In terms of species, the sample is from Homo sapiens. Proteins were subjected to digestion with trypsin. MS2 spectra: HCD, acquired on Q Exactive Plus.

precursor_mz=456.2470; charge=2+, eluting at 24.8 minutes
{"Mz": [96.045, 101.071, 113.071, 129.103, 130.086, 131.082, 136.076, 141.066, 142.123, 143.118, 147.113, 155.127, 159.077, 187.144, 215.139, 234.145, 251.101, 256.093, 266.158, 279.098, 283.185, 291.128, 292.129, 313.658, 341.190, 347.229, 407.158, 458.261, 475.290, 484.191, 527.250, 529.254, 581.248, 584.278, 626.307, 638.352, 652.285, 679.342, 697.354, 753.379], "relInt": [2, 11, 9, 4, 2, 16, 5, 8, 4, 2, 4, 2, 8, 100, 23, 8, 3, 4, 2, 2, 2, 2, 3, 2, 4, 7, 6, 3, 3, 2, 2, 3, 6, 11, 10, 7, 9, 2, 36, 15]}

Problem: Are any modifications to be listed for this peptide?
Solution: Yes, it has a heavy SILAC label on K9.

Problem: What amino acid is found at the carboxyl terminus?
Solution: It is lysine (K).

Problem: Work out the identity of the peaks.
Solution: y1 155.127, a2 187.144, b2 215.139, y2-18 266.158, y3 341.190, y5 527.250, y6 584.278, y7-18 679.342, y7 697.354

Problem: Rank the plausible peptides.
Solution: TIIGGEGEK(+8.01)
Estimated confidence: probable